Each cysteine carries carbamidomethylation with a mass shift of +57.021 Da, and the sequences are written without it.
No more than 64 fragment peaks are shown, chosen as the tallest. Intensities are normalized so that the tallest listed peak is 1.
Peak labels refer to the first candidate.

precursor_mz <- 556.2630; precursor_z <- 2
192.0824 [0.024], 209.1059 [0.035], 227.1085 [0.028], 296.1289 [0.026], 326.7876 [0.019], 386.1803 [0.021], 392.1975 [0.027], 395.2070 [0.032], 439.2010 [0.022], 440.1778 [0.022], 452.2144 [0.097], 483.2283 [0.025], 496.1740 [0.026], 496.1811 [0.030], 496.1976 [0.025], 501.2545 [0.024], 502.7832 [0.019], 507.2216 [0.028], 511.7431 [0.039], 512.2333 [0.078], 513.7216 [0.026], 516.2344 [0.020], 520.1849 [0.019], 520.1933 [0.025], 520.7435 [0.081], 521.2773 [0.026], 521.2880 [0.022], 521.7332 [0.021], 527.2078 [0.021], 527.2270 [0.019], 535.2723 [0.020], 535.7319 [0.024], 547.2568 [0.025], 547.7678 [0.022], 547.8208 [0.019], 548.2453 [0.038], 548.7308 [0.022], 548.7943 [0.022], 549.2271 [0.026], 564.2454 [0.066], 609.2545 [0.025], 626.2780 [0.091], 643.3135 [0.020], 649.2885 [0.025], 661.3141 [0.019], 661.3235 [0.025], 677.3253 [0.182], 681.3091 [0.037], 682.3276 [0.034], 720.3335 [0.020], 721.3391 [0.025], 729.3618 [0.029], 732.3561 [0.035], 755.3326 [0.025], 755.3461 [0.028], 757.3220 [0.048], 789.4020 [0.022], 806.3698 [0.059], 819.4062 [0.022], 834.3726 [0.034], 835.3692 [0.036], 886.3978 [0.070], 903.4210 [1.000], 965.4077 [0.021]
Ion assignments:
- y3, 392.1975
- y4, 507.2216
- y5, 564.2454
- y6, 677.3253
- y7, 806.3698
- y8, 903.4210
- y8++, 452.2144
- y9++, 520.7435
- b2, 209.1059
- b7, 720.3335
- b8, 834.3726
- b9, 965.4077
- y8-NH3, 886.3978
- y9-H2O++, 511.7431
- y9-NH3++, 512.2333
- parent-H2O++, 547.2568
- int(PELGDN), 626.2780
- b8 isotope, 835.3692
Possible identities:
- AHPELGDNMK [99%]
Elemental formula: C46H74N14O16S
Theoretical neutral mass: 1110.5128 Da
Error: -1.2 ppm
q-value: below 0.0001
Precursor neutral mass: 1110.511 Da

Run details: Organism of origin: Flavobacterium sp. F52. Experimental condition: strain: DSM2064 (UW101); material: whole cells; medium: minimal A medium with xyloglucan. Digestion protease: trypsin. Mass spectrometer: Orbitrap Fusion.